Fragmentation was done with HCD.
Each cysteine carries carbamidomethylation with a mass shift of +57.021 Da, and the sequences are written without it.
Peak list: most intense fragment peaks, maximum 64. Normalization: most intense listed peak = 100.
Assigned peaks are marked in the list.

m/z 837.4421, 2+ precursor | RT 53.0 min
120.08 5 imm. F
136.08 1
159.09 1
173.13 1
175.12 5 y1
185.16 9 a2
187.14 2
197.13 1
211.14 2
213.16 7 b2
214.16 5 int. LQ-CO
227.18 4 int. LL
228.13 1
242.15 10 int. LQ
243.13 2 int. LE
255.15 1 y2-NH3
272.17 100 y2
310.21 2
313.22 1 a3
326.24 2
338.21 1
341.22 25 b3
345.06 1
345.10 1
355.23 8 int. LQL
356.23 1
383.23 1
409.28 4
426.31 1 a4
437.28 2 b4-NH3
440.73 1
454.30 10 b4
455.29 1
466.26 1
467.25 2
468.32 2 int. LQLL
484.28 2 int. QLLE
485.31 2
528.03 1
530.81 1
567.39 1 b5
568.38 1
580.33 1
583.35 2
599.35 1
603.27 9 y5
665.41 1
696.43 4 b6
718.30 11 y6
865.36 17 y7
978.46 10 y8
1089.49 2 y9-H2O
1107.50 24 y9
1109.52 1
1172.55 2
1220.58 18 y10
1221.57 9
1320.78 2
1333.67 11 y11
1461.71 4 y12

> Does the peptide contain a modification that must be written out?
No, nothing to report.

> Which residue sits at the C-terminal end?
R, that is, arginine.

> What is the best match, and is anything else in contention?
VLQLLELFDSEDPR (99%)

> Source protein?
Serine/threonine-protein phosphatase 2A 56 kDa regulatory subunit epsilon isoform (PPP2R5E, Q16537), residues 181 to 194; the same sequence is also encoded elsewhere (other genes: 1).

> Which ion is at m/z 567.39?
The ion b5 gives the peak at m/z 567.39; it corresponds to the first 5 residues (VLQLL), charge 1+.